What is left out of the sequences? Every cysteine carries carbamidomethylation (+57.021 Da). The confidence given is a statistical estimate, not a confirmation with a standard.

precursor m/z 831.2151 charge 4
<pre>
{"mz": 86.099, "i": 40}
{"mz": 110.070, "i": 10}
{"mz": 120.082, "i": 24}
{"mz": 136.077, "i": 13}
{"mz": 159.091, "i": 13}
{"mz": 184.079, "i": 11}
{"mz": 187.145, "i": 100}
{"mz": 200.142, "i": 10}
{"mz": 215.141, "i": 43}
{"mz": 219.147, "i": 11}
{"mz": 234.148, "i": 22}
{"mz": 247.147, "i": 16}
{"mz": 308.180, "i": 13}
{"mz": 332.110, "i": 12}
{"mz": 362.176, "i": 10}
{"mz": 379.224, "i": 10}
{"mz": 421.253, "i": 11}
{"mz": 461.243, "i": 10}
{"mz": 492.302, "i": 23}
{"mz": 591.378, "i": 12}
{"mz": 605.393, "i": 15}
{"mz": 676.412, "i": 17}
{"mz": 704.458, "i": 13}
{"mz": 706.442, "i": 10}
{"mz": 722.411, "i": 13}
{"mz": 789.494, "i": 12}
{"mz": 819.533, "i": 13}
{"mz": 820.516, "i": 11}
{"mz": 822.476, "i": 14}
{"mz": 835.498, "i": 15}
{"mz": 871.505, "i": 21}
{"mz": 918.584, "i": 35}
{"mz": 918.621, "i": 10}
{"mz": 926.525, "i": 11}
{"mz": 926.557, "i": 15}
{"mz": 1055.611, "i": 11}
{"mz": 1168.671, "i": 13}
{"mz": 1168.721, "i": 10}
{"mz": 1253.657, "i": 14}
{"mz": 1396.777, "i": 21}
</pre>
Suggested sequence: TIIALGHLVMSCGNIVFVDLIEHLLSELSK
Match probability: 0.60
Other contenders: -
Marked peaks: Imm-L/I (86.099), Imm-H (110.070), Imm-F (120.082), a2 (187.145), b2 (215.141), y2 (234.148), internal-VF (247.147), internal-FVD (362.176), internal-VFVD (461.243), b7 (706.442), y7 (789.494), b8 (819.533), y15++ (871.505), b9 (918.584), y8 (926.525), y10 (1168.671), y12 (1396.777)

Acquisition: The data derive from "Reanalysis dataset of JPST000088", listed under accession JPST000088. Taxonomy: Homo sapiens. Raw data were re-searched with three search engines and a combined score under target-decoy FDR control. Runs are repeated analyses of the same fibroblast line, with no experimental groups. Proteins were subjected to digestion with trypsin. Measured on TripleTOF 5600.